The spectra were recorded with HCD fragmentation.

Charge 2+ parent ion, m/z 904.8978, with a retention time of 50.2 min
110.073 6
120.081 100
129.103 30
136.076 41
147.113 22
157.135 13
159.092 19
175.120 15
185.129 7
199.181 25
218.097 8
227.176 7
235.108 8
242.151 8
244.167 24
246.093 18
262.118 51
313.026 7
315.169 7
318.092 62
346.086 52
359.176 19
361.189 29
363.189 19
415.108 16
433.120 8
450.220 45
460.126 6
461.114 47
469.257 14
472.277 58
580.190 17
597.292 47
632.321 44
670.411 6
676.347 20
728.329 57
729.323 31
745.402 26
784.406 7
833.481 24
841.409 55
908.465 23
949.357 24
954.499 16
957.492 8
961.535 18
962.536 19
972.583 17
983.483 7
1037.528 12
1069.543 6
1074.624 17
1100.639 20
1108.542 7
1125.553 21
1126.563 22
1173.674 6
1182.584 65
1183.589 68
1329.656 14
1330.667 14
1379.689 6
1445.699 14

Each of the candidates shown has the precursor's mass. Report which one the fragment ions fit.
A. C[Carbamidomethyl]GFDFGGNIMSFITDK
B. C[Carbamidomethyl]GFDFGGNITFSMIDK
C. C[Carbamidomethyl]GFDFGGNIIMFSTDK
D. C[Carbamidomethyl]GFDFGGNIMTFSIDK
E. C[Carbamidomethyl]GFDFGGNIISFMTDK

Answer: C (C[Carbamidomethyl]GFDFGGNIIMFSTDK).

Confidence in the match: strong
Peak identities:
  147.113 y1
  363.189 y3
  450.220 y4
  597.292 y5
  728.329 y6
  841.409 y7
  954.499 y8
  1125.553 y10
  1182.584 y11
  1329.656 y12
  129.103 y1-18
  1108.542 y10-17
  262.118 int. FGG
  120.081 imm(F)
  1126.563 y10 isotope
  1183.589 y11 isotope
  1330.667 y12 isotope